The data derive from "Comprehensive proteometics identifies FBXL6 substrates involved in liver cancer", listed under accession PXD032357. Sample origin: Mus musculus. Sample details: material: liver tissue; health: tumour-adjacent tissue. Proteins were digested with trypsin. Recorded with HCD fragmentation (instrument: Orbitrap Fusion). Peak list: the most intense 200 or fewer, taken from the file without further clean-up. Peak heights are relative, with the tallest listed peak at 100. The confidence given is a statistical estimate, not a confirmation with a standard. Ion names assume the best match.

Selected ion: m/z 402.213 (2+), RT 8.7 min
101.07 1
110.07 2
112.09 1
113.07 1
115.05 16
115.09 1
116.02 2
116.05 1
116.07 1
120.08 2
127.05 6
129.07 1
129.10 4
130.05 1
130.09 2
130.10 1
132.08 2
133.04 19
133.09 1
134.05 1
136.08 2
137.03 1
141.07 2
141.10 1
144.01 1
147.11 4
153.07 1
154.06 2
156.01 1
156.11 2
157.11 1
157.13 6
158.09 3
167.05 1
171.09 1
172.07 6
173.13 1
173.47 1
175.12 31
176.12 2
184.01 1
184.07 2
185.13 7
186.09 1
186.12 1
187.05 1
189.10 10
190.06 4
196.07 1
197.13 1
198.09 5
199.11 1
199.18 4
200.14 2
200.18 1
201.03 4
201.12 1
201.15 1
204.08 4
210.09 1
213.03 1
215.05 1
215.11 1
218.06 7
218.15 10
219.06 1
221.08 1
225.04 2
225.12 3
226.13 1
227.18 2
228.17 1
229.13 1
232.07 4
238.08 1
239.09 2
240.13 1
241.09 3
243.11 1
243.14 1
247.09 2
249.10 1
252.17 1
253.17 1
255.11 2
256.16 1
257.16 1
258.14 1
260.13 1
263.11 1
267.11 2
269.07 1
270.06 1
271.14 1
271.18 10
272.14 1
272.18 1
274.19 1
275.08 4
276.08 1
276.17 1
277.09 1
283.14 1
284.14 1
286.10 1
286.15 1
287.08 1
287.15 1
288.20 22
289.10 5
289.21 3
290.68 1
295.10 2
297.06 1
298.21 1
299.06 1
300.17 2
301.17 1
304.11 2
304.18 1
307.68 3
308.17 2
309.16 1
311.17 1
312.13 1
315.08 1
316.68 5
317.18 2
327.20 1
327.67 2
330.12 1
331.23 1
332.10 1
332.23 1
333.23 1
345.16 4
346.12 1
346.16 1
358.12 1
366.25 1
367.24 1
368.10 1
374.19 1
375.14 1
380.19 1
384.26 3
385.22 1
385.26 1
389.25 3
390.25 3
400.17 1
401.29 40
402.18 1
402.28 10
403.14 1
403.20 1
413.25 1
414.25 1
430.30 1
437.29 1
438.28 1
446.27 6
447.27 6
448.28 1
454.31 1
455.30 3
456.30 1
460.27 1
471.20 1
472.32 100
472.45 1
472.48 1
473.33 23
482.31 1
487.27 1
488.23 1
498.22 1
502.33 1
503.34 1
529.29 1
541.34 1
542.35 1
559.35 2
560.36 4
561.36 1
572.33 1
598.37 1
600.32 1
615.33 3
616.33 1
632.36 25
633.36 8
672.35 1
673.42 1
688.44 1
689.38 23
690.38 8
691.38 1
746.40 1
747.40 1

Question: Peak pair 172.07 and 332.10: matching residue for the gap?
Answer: Observed difference: 160.03. Matching residue: cysteine (C) with carbamidomethylation. Residue mass: 160.03.

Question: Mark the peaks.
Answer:
ion	m/z
y4	472.32
y1	175.12
y5	632.36
y4 13C	473.33
y6	689.38
y2	288.20
imm. C(cam)	133.04
b2	115.05
y2-NH3	271.18
y6 13C	690.38
y5 13C	633.36
int(GC(+57.02))	218.06
int(AL)	185.13
b3	172.07
int(AL-CO)	157.13
y5^2	316.68
int(GC(+57.02)A)	289.10
int(C(+57.02)A-CO)	204.08
int(C(+57.02)A)	232.07
int(GC(+57.02)-CO)	190.06
int(C(+57.02)AL)	345.16
int(GGC(+57.02))	275.08
int(LL-CO)	199.18
y3-NH3	384.26
y1-NH3	158.09
y4-NH3	455.30
y5-NH3	615.33
y2 13C	289.21
b3-H2O	154.06
y5^2 13C	317.18
a4	304.11
int(LL)	227.18
y1 13C	176.12
y7	746.40
y2-NH3 13C	272.18
int(ALL)	298.21
b4	332.10
imm. R-NH3	112.09
y4-NH3 13C	456.30
int(LL-CO) 13C	200.18
y4-H2O	454.31
y6-NH3	672.35
y1-H2O	157.11
imm. C(cam) 13C	134.05
int(C(+57.02)AL) 13C	346.16
int(GGC(+57.02)A)	346.12
int(GC(+57.02)) 13C	219.06
b2 13C	116.05
y3-NH3 13C	385.26
y7 13C	747.40
b6-H2O	498.22
int(GGC(+57.02)) 13C	276.08

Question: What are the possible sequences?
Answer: GGGC(+57.02)ALLR
Conf.: 0.99